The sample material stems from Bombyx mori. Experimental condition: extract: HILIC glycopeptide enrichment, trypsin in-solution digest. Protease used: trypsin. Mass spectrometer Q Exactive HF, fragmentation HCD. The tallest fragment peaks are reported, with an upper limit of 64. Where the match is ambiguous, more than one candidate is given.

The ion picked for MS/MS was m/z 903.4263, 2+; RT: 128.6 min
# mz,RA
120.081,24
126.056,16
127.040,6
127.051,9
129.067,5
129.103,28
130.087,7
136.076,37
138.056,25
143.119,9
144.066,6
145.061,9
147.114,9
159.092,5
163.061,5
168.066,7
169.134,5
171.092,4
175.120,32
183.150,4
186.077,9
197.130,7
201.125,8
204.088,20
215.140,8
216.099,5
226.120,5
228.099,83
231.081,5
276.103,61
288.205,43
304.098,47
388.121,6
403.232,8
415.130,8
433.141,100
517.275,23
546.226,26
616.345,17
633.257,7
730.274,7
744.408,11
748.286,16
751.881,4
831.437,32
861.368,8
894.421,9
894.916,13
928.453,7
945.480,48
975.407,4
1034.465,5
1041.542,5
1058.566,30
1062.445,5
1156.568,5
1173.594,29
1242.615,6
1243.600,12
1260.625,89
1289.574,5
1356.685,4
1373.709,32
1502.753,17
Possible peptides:
#1 [Carbamidomethyl]-DMEISDLNSQVNDLR [0.70]
Interpreted peaks:
433.141 b3+
1260.625 y11+
276.103 a2+
945.480 y8+
304.098 b2+
288.205 y2+
831.437 y7+
1373.709 y12+
175.120 y1+
1058.566 y9+
1173.594 y10+
546.226 b4+
517.275 y4+
616.345 y5+
1502.753 y13+
748.286 b6+
894.916 precursor-NH3++
1243.600 y11-NH3+
744.408 y6+
145.061 a1+
894.421 precursor-H2O++
403.232 y3+
861.368 b7+
415.130 b3-H2O+
201.125 internal-IS
928.453 y8-NH3+
730.274 b6-H2O+
633.257 b5+
1242.615 y11-H2O+
1062.445 b9+
1289.574 b11+
1156.568 y10-NH3+
1041.542 y9-NH3+
216.099 internal-SQ
1356.685 y12-NH3+
975.407 b8+
751.881 y13++